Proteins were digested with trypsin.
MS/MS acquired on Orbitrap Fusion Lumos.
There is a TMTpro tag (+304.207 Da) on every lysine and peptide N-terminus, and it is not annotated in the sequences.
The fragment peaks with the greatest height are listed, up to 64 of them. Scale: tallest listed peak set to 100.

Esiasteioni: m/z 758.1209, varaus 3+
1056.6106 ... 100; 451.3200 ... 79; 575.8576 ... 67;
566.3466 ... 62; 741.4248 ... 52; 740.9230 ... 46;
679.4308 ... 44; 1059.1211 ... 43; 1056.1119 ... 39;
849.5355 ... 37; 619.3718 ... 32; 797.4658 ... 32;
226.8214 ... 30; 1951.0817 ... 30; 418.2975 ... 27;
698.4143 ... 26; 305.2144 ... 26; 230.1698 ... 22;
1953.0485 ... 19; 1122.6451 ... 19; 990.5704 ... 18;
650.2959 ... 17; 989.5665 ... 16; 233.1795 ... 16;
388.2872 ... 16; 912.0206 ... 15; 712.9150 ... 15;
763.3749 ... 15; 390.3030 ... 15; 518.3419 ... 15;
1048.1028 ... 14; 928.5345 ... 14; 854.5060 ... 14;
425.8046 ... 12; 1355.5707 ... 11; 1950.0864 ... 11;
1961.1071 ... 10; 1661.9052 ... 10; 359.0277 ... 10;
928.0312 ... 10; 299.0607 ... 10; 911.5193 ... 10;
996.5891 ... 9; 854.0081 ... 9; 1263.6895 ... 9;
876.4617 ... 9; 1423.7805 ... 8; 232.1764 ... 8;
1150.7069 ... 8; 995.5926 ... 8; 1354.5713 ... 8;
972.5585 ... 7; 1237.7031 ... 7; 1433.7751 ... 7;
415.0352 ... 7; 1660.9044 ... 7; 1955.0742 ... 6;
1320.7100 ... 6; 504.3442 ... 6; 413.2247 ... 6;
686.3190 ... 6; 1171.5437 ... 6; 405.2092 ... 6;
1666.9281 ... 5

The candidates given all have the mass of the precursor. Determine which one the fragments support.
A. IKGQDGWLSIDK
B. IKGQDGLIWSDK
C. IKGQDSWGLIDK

The peptide is IKGQDSWGLIDK (C).

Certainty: confident, 99%
Matched peaks: [(451.3200, "y1"), (575.8576, "b5²⁺"), (566.3466, "y2"), (741.4248, "b8²⁺ iso1"), (740.9230, "b8²⁺"), (679.4308, "y3"), (849.5355, "y5"), (619.3718, "b6²⁺"), (797.4658, "b9²⁺"), (418.2975, "b1"), (305.2144, "tag ion"), (1122.6451, "y7"), (912.0206, "b11²⁺ iso1"), (390.3030, "a1"), (518.3419, "b4²⁺"), (928.5345, "y11²⁺ iso1"), (854.5060, "b10²⁺ iso1"), (425.8046, "b2²⁺"), (928.0312, "y11²⁺"), (911.5193, "b11²⁺"), (854.0081, "b10²⁺"), (1150.7069, "b5")]